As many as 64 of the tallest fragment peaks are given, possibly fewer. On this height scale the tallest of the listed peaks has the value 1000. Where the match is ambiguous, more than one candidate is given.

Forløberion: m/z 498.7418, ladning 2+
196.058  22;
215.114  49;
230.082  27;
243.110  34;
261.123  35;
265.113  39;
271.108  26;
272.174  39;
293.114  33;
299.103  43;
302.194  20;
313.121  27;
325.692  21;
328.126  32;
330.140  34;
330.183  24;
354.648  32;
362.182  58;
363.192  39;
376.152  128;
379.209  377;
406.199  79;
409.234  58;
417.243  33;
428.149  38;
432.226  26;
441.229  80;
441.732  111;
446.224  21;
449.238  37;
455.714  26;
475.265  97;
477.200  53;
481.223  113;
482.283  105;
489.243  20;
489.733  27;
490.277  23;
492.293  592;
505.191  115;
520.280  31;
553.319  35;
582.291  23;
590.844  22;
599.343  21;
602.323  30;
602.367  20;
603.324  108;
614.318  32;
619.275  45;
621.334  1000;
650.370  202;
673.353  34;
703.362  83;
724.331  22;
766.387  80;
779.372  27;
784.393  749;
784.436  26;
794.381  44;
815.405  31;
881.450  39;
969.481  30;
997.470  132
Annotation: 215.114 (y2-NH3), 261.123 (int(PY)), 293.114 (int(YE)), 362.182 (y3-NH3), 376.152 (b3), 379.209 (y3), 406.199 (int(YEL)), 432.226 (y7-H2O++), 441.229 (y7++), 475.265 (y4-NH3), 477.200 (a4), 489.733 (precursor-H2O++), 492.293 (y4), 505.191 (b4), 603.324 (y5-H2O), 621.334 (y5), 766.387 (y6-H2O), 784.393 (y6), 881.450 (y7)
Rank 1: DPYELFGR, 0.99
Calculated mass: 995.4712 Da
Error: -2.2 ppm
Backbone bonds with an ion: 5 of 7
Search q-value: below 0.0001
Protein match: Conserved hypothetical cytosolic protein (CCNA_01109, A0A0H3C8N6)
Protein positions: 465-472
Observed mass: 995.469 Da
Order taken from the database: F6-R8

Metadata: The sample is from Caulobacter vibrioides NA1000. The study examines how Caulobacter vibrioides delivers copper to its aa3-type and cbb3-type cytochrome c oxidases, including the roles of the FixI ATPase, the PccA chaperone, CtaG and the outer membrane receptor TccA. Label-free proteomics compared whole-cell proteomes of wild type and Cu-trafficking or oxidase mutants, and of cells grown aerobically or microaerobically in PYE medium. The sample: strain: NA1000; material: whole cells. The protein sample was treated with trypsin for digestion. Data acquired on timsTOF Pro.